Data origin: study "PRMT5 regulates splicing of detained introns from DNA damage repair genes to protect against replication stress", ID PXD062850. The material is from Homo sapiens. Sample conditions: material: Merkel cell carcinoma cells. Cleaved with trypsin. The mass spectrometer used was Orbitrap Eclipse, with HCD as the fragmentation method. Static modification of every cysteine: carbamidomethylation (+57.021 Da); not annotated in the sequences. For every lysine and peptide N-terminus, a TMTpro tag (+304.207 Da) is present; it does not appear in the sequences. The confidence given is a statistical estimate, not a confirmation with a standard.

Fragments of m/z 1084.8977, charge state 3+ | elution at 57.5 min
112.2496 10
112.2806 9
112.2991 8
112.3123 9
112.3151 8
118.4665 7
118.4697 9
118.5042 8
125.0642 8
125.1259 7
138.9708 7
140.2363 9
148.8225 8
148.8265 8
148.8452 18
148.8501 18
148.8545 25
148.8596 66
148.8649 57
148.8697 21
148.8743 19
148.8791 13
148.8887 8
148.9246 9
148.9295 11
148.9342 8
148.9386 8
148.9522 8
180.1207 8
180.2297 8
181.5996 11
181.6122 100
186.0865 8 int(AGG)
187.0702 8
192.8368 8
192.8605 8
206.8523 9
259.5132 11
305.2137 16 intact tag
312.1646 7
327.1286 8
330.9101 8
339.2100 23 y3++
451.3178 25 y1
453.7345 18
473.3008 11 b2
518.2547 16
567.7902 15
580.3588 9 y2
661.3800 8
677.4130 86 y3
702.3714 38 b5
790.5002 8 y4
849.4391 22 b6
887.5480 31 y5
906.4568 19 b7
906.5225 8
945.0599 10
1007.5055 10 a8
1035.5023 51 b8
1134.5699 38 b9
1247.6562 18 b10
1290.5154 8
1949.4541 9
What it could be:
#1 PAGGDFGEVLNSAANASATTTEPLPEK (prob. 90%)
Modifications: only the fixed ones; Chemical formula: C129[13C]14H228N32[15N]4O49; Theoretical neutral mass: 3251.6807 Da; Error: -2.9 ppm; Organism: Homo sapiens